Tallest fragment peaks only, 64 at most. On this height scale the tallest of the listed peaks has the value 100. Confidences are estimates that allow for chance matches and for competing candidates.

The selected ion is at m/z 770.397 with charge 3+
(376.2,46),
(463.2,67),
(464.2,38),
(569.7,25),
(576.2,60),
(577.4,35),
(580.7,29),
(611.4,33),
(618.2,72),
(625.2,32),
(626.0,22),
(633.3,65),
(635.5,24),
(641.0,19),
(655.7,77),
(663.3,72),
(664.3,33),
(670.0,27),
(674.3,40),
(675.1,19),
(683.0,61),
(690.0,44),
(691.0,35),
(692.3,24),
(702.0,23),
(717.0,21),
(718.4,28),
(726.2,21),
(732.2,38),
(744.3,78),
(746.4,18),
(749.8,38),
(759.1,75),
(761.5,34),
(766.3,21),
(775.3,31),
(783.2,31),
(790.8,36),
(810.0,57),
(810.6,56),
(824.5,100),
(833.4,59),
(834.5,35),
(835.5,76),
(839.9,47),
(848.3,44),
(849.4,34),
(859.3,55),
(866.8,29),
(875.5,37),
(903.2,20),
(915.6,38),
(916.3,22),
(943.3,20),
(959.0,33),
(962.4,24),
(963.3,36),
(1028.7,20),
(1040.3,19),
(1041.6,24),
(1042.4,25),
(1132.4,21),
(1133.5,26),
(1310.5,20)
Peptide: (+229.16)-SEDT(+79.97)AVQHGLEGLSISK(+229.16)
Match probability: 0.50
Could also be: (+229.16)-S(+79.97)EDTAVQHGLEGLSISK(+229.16) (0.50)
From protein: Interferon-induced protein with tetratricopeptide repeats 3 (IFIT3, O14879)
Location: 374-390
Neutral mass: 2308.169 Da
Assignments for the first candidate: 376.2 -> y1; 463.2 -> y2; 576.2 -> y3; 663.3 -> y4; 833.4 -> y6; 962.4 -> y7; 1132.4 -> y9; 635.5 -> y10²⁺; 1040.3 -> b7; 618.2 -> b9²⁺; 674.3 -> b10²⁺; 625.2 -> b10-H3PO4²⁺; 690.0 -> b11-H3PO4²⁺; 718.4 -> b12-H3PO4²⁺; 580.7 -> b8-NH3²⁺ or b8-H2O²⁺; 664.3 -> y4+i; 834.5 -> y6+i

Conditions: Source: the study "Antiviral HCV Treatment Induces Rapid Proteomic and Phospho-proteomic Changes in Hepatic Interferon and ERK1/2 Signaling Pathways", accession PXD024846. Derived from Homo sapiens. The study asks how the liver proteome and phosphoproteome change when chronic hepatitis C is treated with direct-acting antivirals. Paired liver biopsies from 8 patients, taken before and immediately after treatment, were TMT-labelled and analysed for global proteins and phosphopeptides. The sample: material: liver biopsy; clinical group: chronic hepatitis C virus infection; treatment: before and after direct-acting antiviral therapy mixed in TMT plex. Tandem mass spectra were obtained on Orbitrap Fusion. MS2 resolution: low (0.5 m/z tolerance).